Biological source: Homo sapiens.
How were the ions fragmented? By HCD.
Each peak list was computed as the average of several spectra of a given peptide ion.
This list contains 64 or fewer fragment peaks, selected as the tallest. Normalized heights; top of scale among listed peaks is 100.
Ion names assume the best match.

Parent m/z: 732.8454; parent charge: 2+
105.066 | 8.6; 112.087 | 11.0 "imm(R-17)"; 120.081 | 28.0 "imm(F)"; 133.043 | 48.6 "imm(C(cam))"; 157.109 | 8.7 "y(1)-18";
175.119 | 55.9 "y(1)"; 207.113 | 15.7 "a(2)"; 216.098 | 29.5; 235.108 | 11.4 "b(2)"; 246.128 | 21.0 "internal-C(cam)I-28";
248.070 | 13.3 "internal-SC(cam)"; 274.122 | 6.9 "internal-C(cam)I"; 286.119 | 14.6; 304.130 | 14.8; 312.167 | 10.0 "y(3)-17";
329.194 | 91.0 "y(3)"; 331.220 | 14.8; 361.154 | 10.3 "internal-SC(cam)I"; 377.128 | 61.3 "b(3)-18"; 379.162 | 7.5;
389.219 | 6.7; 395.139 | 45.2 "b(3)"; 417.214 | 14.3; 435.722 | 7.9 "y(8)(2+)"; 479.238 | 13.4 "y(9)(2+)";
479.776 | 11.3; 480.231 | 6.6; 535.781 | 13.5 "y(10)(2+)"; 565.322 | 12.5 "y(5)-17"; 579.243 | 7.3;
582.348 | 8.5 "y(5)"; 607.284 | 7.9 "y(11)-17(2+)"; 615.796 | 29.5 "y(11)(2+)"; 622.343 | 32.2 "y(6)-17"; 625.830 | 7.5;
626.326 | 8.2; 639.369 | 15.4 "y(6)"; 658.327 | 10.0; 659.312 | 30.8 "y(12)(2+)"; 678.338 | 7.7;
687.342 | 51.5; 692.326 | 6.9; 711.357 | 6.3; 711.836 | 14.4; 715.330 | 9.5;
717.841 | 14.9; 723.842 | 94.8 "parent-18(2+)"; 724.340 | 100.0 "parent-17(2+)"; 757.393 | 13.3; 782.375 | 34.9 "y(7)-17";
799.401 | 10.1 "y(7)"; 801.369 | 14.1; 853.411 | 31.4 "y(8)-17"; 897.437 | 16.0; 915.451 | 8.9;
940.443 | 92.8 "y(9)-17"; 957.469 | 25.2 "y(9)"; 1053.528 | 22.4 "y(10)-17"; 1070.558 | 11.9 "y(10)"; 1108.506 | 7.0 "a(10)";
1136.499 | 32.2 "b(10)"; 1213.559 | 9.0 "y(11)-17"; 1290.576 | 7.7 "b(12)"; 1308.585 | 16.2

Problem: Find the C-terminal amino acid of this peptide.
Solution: R, that is, arginine.

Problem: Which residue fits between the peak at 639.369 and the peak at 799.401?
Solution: The two peaks differ by 160.032; this matches cysteine (C) with carbamidomethylation, residue mass 160.031.

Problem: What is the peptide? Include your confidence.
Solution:
1. FSC(cam)ISAC(cam)GPRPGR: high, 99%

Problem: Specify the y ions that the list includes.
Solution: y1, y3, y5, y6, y7, y8, y9, y10, y11 and y12.

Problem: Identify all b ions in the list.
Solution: b2, b3, b10 and b12.

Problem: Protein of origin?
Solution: Keratin, type II cuticular Hb6 (KRT86, O43790), residues 12 to 24 (other genes whose proteins hold it: 1).